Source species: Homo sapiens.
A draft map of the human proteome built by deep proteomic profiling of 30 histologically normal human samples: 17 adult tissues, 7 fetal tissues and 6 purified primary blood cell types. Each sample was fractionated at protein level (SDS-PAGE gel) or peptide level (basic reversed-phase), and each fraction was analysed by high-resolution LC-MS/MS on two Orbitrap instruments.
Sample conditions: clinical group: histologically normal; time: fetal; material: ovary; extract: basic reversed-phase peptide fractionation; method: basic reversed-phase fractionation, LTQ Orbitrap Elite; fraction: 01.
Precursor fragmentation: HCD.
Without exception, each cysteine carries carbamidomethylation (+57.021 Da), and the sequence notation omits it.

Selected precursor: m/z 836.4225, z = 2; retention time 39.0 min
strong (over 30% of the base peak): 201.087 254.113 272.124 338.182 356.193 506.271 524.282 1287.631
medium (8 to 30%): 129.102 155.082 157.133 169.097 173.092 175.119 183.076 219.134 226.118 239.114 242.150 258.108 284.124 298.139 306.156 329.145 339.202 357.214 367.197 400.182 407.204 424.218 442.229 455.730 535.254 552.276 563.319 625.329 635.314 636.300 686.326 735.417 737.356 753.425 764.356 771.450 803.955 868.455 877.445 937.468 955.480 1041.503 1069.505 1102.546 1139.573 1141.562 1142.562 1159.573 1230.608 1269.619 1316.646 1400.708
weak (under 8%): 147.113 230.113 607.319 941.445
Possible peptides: {"EAALGAGFSDKTPAHTV": 0.99}
Share of listed intensity explained: 69%
Backbone bonds with an ion: 13 of 16
Protein match: Trifunctional enzyme subunit beta, mitochondrial (HADHB, P55084)
Species: Homo sapiens
Observed mass: 1670.830 Da
Peak labels: internal-PA at 169.097, a2 at 173.092, b2-H2O at 183.076, b2 at 201.087, y2 at 219.134, internal-HT at 239.114, internal-ALG at 242.150, b3-H2O at 254.113, b3 at 272.124, internal-PAH at 306.156, y3-H2O at 338.182, y3 at 356.193, b4-H2O at 367.197, internal-TPAH at 407.204, b5-H2O at 424.218, b5 at 442.229, y5-H2O at 506.271, y5 at 524.282, b7-H2O at 552.276, y6-H2O at 607.319, y6 at 625.329, y13-H2O 2+ at 635.314, y7-H2O at 735.417, y7 at 753.425, y8 at 868.455, y9-H2O at 937.468, y9 at 955.480, y10 at 1102.546, y11-H2O at 1141.562, y11-H2O isotope at 1142.562, y11 at 1159.573, y12 at 1230.608, y13-H2O at 1269.619, y13 at 1287.631, b14 at 1316.646, y14 at 1400.708